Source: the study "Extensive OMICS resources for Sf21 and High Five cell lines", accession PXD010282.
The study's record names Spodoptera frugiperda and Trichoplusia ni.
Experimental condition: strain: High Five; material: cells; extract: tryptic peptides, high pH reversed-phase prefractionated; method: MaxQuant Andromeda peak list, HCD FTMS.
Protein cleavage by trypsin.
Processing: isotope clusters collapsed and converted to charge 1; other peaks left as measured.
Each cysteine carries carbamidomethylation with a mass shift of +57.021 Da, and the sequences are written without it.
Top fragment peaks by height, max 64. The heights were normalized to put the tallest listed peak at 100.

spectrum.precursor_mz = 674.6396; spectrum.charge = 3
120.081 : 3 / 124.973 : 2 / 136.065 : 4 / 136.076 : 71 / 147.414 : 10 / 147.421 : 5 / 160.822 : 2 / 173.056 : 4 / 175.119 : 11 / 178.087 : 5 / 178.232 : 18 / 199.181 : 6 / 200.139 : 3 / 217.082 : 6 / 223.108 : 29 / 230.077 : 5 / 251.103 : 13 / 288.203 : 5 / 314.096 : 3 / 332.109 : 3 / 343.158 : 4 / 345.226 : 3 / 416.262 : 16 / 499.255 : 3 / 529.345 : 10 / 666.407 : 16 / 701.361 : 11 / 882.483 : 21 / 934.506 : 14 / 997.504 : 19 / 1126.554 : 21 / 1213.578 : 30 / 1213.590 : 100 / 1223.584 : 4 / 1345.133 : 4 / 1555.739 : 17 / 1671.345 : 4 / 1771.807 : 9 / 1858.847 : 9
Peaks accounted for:
- 175.12: y1 +R
- 288.20: y2 +I
- 416.26: y3 +Q
- 529.35: y4 +L
- 666.41: y5 +H
- 882.48: y7 +SE
- 997.50: y8 +D
- 499.26: y8++
- 1126.55: y9 +E
- 1213.58: y10 +S
- 1555.74: y13 +DNI
- 1771.81: y15 +SE
- 1858.85: y16 +S
- 251.10: b2 +YS
- 223.11: a2
- 217.08: internal-SE
- 230.08: internal-DN
- 314.10: internal-SED-H2O
- 332.11: internal-SED
- 136.08: Y immonium
Putative peptide: YSSEDNISEDSEHLQIR
Estimated probability: 0.99
Modifications: none | Precursor error: -0.2 ppm | Backbone bonds with an ion: 12 of 16 | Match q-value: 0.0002 | Source protein: E3 SUMO-protein ligase RanBP2-like (LOC113492734, A0A7E5VD10) | Protein positions: 770-786 | Observed mass: 2020.897 Da